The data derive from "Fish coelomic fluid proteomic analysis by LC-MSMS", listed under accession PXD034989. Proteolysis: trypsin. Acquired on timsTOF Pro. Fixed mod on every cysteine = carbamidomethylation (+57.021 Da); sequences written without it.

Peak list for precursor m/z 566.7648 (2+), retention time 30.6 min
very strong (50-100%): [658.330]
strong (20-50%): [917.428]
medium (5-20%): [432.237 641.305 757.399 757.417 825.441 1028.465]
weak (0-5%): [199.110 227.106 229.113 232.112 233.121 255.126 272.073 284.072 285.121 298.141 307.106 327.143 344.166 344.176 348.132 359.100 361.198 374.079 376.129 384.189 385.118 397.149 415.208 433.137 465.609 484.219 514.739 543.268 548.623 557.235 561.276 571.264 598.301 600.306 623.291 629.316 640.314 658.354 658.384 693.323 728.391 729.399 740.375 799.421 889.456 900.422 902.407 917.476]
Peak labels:
mz,ion
298.141,PEA internal
344.176,y2-NH3
348.132,a3
359.100,b3-NH3
361.198,y2
376.129,b3
415.208,y3-NH3
432.237,y3
484.219,PEAW internal
514.739,y8-NH3++
543.268,y4-H2O
561.276,y4
640.314,y5-H2O
641.305,y5-NH3
658.330,y5
740.375,y6-NH3
757.399,y6
917.428,y7
1028.465,y8-NH3
Likeliest peptide: SQCVPEAWR
P(correct): 0.99
PTMs: only the fixed ones | Elemental formula: C48H73N15O15S | Monoisotopic mass: 1131.5131 Da | Error: +1.7 ppm | Explained intensity: 74% | Bonds covered: 6 of 8 | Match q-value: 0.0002 | Measured neutral mass: 1131.515 Da | Order not shown by the fragments: S1-Q2, W8-R9